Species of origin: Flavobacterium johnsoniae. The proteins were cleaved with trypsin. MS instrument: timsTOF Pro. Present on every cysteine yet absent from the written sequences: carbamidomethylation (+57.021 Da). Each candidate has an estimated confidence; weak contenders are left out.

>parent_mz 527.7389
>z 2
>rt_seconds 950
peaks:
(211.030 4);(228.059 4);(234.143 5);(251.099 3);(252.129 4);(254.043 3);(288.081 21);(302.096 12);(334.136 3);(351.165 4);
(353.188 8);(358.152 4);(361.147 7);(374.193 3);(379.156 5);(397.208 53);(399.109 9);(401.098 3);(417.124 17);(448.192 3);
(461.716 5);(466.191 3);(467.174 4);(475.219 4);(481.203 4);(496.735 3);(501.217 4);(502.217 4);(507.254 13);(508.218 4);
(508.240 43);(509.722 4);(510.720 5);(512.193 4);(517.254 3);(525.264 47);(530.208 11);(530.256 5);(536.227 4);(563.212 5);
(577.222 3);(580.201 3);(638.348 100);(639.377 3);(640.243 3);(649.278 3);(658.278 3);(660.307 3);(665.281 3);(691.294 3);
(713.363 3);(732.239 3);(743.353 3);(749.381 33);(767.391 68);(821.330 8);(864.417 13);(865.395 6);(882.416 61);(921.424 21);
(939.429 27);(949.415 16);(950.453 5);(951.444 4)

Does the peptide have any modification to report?
Nope.

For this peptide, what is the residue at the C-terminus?
That is lysine (K).

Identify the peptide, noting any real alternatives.
DGDELQYSK
P(correct): 0.99

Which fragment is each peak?
234.143 -> y2 | 397.208 -> y3 | 525.264 -> y4 | 638.348 -> y5 | 767.391 -> y6 | 882.416 -> y7 | 288.081 -> b3 | 417.124 -> b4 | 530.208 -> b5 | 821.330 -> b7 | 507.254 -> y4-H2O | 508.240 -> y4-NH3 | 749.381 -> y6-H2O | 865.395 -> y7-NH3 | 921.424 -> y8-H2O | 399.109 -> b4-H2O | 512.193 -> b5-H2O | 302.096 -> int(GDE)

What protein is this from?
Calcineurin-like phosphoesterase (SAMN05444388_102505, A0A1M5JGP1), residues 798 to 806.